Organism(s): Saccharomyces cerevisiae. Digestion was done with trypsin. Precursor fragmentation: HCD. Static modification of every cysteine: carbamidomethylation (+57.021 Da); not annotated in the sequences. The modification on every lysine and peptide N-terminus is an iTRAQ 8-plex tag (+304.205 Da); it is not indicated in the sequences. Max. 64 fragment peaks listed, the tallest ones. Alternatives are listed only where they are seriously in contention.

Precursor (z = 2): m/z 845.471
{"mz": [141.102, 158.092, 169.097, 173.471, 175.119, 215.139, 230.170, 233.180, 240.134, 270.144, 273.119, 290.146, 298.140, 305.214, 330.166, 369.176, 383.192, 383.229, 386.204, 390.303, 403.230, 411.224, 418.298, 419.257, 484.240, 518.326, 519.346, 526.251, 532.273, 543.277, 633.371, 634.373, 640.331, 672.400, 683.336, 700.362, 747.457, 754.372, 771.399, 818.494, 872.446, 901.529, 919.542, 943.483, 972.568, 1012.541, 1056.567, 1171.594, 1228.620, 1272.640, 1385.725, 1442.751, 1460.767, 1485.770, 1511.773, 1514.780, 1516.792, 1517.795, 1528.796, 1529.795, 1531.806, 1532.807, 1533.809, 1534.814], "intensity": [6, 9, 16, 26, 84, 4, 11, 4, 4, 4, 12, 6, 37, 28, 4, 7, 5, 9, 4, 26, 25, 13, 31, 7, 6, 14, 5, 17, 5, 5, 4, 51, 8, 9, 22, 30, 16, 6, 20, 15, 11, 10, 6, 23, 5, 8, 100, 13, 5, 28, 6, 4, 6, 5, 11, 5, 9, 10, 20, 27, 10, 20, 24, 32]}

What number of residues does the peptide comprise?
A total of 13 residues.

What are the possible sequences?
ITDIATAPAEIDR, 0.99

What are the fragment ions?
141.10 (internal-AP-CO), 158.09 (y1-NH3+), 169.10 (internal-AP), 175.12 (y1+), 240.13 (internal-APA), 270.14 (internal-TAP), 273.12 (y2-NH3+), 290.15 (y2+), 298.14 (internal-PAE), 305.21 (intact tag), 330.17 (internal-TDI), 369.18 (internal-APAE), 386.20 (y7++), 390.30 (a1+), 403.23 (y3+), 411.22 (internal-PAEI), 418.30 (b1+), 519.35 (b2+), 526.25 (internal-PAEID), 532.27 (y4+), 634.37 (b3+), 683.34 (y6-NH3+), 700.36 (y6+), 747.46 (b4+), 754.37 (y7-NH3+), 771.40 (y7+), 818.49 (b5+), 872.45 (y8+), 901.53 (b6-H2O+), 919.54 (b6+), 943.48 (y9+), 972.57 (b7-H2O+), 1056.57 (y10+), 1171.59 (y11+), 1272.64 (y12+)

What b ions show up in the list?
b1, b2, b3, b4, b5 and b6.